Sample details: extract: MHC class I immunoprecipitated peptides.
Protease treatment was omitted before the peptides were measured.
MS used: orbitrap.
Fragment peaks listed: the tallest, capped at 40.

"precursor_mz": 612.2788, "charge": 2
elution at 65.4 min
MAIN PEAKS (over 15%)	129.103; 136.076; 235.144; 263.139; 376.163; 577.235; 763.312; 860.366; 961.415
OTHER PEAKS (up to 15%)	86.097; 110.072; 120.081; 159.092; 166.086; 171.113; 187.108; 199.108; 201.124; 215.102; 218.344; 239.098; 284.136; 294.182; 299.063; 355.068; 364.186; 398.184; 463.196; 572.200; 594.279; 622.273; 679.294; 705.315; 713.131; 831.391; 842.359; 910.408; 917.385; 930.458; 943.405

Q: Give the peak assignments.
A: 110.072 (imm H), 136.076 (imm Y), 159.092 (imm W), 171.113 (int. TP-CO), 199.108 (int. TP), 201.124 (int. VT), 235.144 (a2+), 263.139 (b2+), 364.186 (b3+), 376.163 (y3+), 398.184 (int. PWN), 463.196 (y4+), 577.235 (y5+), 622.273 (int. PWNSH), 679.294 (int. PWNSHG), 763.312 (y6+), 842.359 (y7-H2O+), 860.366 (y7+), 943.405 (y8-H2O+), 961.415 (y8+)

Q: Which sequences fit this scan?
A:
1) YVTPWNSHGY - confident, 99%

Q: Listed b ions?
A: b2 and b3.

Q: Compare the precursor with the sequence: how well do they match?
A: +1.9 ppm, based on a calculated m/z of 612.2776.

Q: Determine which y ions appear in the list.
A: y3, y4, y5, y6, y7 and y8.

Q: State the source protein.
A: Chitinase domain-containing protein 1 (CHID1, Q9BWS9), residues 84 to 93.